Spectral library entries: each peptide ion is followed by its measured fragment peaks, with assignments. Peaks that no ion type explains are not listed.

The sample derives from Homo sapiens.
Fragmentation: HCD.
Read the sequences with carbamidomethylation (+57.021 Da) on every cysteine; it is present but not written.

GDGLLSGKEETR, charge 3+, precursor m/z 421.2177
143.118 19 int GL-CO
145.061 18 a2+
171.112 11 int GL
173.055 25 b2+
173.128 6 int LS-CO
175.118 11 y1+
186.123 7 int GK
201.123 8 int LS
230.077 15 b3+
240.134 12 int KE-H2O
258.145 10 int KE
276.166 34 y2+
284.195 7 int GLL
297.155 53 int GKE-H2O
315.164 10 int GKE
325.148 7 b4-H2O+
331.675 8 y5++
360.187 26 y6++
394.696 8 y7-H2O++
403.703 100 y7++
415.211 15 prec-H2O+++
451.239 12 y8-H2O++
460.244 96 y8++
516.787 8 y9++
534.252 44 y4+
545.298 69 y10++
593.805 3 y11-H2O++
662.344 8 y5+
719.368 31 y6+
806.399 52 y7+
919.481 13 y8+
Est. probability: 99%